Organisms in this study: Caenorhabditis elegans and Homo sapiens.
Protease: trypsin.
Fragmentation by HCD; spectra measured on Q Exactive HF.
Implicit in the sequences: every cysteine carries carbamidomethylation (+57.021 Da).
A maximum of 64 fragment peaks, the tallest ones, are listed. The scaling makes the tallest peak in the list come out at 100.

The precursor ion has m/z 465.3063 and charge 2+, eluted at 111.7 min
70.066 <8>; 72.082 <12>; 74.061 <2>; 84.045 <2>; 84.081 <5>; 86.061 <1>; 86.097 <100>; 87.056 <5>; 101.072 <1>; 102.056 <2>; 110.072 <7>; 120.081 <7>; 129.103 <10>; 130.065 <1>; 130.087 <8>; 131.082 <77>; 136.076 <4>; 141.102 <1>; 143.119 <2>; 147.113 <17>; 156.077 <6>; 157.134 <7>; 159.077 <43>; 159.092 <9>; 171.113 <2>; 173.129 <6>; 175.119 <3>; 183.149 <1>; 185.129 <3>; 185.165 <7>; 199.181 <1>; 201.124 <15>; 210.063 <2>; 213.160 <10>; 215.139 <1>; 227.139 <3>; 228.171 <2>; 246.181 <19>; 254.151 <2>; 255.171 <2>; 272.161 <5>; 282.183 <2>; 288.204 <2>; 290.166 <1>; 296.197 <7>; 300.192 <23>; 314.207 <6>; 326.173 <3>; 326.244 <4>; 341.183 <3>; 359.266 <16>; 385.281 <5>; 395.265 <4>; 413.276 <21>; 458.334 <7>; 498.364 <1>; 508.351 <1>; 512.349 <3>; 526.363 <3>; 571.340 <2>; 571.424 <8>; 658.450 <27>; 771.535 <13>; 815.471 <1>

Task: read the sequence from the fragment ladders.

The precursor, m/z 465.3063 with charge state 2+, has neutral mass 928.598 Da.

y series | from C-terminus | start H2O + H+ (19.018):
y1 147.113: +128.095 = K
y2 246.181: +99.068 = V
y3 359.266: +113.085 = L/I
y4 458.334: +99.068 = V
y5 571.424: +113.090 = L/I
y6 658.450: +87.026 = S
y7 771.535: +113.085 = L/I
The last y ion falls 158.07 short of MH+, which corresponds to perhaps A + S, or G + T (order unknown)

b ladder from the N-terminus, baseline proton = 1.007:
b2 159.077: +158.070 = perhaps A + S, or G + T (order unknown)
b3 272.161: +113.084 = L/I
b? 571.340: +299.179 = perhaps L/I + W (order unknown)
From the final b ion to the full peptide (MH+, water subtracted): 340.25 = a stretch that the mass alone does not identify

These singly charged ions give only part of the sequence: [gap 158.070]LSLVLVK. Any L could be I.

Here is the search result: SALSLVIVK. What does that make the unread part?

SA accounts for the 158.070 gap (calc. 158.069).
Peptide mass: 928.596 Da (calculated).

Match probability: 0.99
Peak annotations:
| m/z | ion |
|---|---|
| 147.113 | y1 |
| 246.181 | y2 |
| 359.266 | y3 |
| 458.334 | y4 |
| 571.424 | y5 |
| 658.450 | y6 |
| 771.535 | y7 |
| 159.077 | b2 |
| 272.161 | b3 |
| 571.340 | b6 |
| 129.103 | y1-H2O |
| 130.087 | y1-NH3 |
| 228.171 | y2-H2O |
| 413.276 | y8-NH3^2+ |
| 254.151 | b3-H2O |
| 341.183 | b4-H2O |
| 131.082 | a2 |
| 157.134 | int. AL-CO |
| 173.129 | int. LS-CO |
| 185.129 | int. AL |
| 185.165 | int. LV-CO |
| 201.124 | int. LS |
| 213.160 | int. LV |
| 282.183 | int. SLV-H2O |
| 296.197 | int. LSL-H2O |
| 300.192 | int. SLV |
| 314.207 | int. LSL |
| 326.244 | int. LVI |
| 72.082 | immonium V |
| 84.081 | immonium K-NH3 |
| 86.097 | immonium L/I |